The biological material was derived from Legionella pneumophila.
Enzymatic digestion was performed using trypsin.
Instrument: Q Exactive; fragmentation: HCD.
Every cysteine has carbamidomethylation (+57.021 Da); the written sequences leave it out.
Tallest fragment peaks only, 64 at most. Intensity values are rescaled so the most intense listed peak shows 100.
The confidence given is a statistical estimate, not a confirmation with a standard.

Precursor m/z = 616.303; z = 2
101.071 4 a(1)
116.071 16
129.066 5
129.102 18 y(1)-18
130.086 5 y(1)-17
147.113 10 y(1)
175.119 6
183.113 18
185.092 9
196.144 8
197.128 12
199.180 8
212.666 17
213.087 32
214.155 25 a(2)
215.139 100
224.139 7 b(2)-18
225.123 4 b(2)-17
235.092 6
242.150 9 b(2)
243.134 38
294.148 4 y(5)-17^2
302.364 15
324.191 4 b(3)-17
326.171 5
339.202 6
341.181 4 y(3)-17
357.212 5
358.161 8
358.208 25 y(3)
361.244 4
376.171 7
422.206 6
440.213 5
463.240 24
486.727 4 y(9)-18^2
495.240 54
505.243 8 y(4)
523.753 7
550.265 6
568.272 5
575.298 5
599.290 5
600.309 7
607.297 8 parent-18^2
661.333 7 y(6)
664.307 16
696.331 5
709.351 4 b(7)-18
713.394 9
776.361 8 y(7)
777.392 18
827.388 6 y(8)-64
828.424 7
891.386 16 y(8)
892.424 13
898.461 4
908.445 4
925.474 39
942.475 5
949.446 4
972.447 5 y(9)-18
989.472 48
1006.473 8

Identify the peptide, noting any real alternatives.
QIVDDGVM(+15.99)PNK, probability 99%

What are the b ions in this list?
b2.

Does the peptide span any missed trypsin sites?
None.

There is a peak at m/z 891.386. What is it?
The ion y(8) gives the peak at m/z 891.386; it corresponds to the last 8 residues (DDGVMPNK), charge 1+.